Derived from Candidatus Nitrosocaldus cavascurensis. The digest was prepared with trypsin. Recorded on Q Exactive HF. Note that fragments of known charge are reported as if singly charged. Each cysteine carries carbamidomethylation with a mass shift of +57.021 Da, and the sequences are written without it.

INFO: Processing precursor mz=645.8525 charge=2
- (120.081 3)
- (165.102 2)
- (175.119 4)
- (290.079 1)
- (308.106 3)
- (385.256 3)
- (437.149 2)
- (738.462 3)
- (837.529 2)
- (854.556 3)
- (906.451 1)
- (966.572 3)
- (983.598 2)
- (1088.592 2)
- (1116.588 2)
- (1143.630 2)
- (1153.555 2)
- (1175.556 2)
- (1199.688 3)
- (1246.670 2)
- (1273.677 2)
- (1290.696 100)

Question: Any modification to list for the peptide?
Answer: No modification to report.

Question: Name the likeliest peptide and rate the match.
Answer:
- FCEVTLRPLR (99%)

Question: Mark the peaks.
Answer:
- y1, 175.12
- y3, 385.26
- y7, 854.56
- y8, 983.60
- y9, 1143.63
- b2, 308.11
- b3, 437.15
- b7, 906.45
- b9, 1116.59
- y6-NH3, 738.46
- y7-NH3, 837.53
- y8-NH3, 966.57
- a9, 1088.59
- p, 1290.70
- imm F, 120.08

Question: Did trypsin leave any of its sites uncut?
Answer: There are none.

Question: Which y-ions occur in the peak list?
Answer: y1, y3, y7, y8 and y9.

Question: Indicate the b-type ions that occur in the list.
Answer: b2, b3, b7 and b9.